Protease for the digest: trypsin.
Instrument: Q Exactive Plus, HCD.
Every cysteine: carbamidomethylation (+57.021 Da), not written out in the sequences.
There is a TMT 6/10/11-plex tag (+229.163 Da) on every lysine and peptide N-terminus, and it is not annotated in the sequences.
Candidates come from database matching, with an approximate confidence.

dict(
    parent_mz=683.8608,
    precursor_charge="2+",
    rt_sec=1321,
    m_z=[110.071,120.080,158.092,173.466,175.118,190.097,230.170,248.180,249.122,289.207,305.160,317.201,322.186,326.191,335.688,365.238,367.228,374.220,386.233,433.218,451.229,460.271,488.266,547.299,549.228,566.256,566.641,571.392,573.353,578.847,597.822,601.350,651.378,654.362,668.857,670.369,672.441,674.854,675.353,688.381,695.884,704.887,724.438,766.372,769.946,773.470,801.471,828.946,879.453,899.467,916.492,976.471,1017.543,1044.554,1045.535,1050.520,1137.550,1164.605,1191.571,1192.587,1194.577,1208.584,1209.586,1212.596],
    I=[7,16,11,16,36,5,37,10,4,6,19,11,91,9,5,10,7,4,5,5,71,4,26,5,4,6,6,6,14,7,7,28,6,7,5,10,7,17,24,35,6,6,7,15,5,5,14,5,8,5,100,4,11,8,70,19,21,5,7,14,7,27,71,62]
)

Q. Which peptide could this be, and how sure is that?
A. SGNISLDEFR (99%)

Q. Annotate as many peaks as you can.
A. 175.118: y1; 322.186: y2; 451.229: y3; 566.256: y4; 766.372: y6; 879.453: y7; 1050.520: y9; 317.201: b1; 374.220: b2; 488.266: b3; 601.350: b4; 688.381: b5; 801.471: b6; 916.492: b7; 1045.535: b8; 158.092: y1-NH3; 305.160: y2-NH3; 433.218: y3-H2O; 549.228: y4-NH3; 976.471: y8-NH3; 670.369: b5-H2O; 899.467: b7-NH3; 289.207: a1; 460.271: a3; 573.353: a4; 773.470: a6; 1017.543: a8; 674.854: parent-H2O++; 675.353: parent-NH3++; 120.080: immonium F; 230.170: whole tag

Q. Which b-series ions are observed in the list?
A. b1, b2, b3, b4, b5, b6, b7 and b8.

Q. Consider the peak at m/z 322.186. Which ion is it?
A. m/z 322.186 is y2: the last 2 residues (FR), charge 1+.